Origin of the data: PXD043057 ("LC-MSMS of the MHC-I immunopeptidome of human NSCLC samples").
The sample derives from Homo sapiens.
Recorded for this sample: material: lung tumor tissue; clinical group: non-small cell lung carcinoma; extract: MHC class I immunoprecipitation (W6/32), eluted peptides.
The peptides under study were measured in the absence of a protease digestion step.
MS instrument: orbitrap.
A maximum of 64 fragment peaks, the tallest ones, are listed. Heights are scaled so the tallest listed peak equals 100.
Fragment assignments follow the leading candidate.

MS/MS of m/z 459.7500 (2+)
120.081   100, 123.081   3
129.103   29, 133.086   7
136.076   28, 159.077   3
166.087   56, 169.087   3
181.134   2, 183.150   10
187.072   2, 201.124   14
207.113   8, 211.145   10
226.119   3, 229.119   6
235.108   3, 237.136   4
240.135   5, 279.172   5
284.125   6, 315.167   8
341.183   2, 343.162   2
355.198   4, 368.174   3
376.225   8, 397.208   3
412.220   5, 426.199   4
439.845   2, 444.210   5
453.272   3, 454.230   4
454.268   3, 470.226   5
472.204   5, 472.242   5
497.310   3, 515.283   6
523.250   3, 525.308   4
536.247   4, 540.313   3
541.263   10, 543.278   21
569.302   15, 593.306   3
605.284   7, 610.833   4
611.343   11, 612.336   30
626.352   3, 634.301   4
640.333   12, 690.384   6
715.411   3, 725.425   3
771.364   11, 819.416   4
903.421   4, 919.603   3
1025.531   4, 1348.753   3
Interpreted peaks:
y1: 166.09
y2: 279.17
y3: 376.23
y6: 690.38
b2: 229.12
b4: 472.24
b5: 543.28
b6: 640.33
b4-H2O: 454.23
a2: 201.12
a5: 515.28
a6: 612.34
DA-CO internal: 159.08
PL-CO internal: 183.15
DA internal: 187.07
PL internal: 211.15
DAP internal: 284.13
KDA internal: 315.17
DAPL internal: 397.21
KDAP internal: 412.22
EKDA internal: 444.21
immonium F: 120.08
Interpretation: VEKDAPLF 99%
PTMs: none; Theoretical neutral mass: 917.4858 Da; Backbone bonds with an ion: 5 of 7; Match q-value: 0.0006; Observed mass: 917.485 Da; Residues whose order the peaks leave open: V1-E2, K3-D4